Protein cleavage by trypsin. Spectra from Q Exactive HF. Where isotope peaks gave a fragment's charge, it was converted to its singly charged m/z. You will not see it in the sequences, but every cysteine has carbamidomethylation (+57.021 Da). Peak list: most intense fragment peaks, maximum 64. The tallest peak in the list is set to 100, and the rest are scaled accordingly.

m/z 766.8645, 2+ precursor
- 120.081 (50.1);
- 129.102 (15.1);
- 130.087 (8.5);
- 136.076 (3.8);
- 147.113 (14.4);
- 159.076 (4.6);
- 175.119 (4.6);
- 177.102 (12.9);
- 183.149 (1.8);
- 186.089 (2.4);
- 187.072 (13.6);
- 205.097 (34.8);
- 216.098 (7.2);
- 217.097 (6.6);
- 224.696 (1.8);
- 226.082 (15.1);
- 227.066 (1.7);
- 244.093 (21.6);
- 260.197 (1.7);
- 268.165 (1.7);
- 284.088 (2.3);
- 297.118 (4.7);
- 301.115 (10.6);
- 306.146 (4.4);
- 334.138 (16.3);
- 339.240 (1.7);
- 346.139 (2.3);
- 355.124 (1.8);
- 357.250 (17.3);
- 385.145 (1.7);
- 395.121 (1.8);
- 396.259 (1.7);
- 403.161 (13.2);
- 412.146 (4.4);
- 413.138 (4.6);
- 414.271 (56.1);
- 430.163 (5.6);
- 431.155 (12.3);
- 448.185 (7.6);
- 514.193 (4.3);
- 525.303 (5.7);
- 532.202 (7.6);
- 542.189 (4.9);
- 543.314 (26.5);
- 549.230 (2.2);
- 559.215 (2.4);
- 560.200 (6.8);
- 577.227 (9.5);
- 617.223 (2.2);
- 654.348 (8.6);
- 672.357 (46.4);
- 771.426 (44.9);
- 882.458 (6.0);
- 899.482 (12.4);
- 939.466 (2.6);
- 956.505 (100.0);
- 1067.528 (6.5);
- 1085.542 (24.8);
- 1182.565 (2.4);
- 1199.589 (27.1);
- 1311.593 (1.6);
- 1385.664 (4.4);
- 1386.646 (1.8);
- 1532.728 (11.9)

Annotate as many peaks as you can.
147.11 → y1+ +K
260.20 → y2+ +L
357.25 → y3+ +P
414.27 → y4+ +G
543.31 → y5+ +E
672.36 → y6+ +E
771.43 → y7+ +V
899.48 → y8+ +Q
956.51 → y9+ +G
1085.54 → y10+ +E
1199.59 → y11+ +N
1385.66 → y13+ +GE
205.10 → b2+ +FG
334.14 → b3+ +E
448.19 → b4+ +N
577.23 → b5+ +E
129.10 → y1-H2O+
130.09 → y1-NH3+
339.24 → y3-H2O+
396.26 → y4-H2O+
525.30 → y5-H2O+
654.35 → y6-H2O+
882.46 → y8-NH3+
1067.53 → y10-H2O+
1182.57 → y11-NH3+
431.16 → b4-NH3+
559.22 → b5-H2O+
560.20 → b5-NH3+
617.22 → b6-NH3+
177.10 → a2+
306.15 → a3+
549.23 → a5+
1532.73 → prec+
159.08 → GE-CO internal
186.09 → GQ internal
187.07 → GE internal
216.10 → EN-CO internal
226.08 → EN-H2O internal
244.09 → EN internal
268.17 → GPL internal
301.12 → GEN internal
120.08 → imm F

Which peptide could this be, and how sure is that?
FGENEGQVEEGPLK [99%]

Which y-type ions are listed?
y1, y2, y3, y4, y5, y6, y7, y8, y9, y10, y11 and y13.

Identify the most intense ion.
The ion y9+ gives the peak at m/z 956.505; it corresponds to the last 9 residues (GQVEEGPLK), charge 1+.

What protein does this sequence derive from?
Glycylpeptide N-tetradecanoyltransferase (BJF96_g1173, A0AA44WRD5), residues 166 to 179 (other genes whose proteins hold it: 1).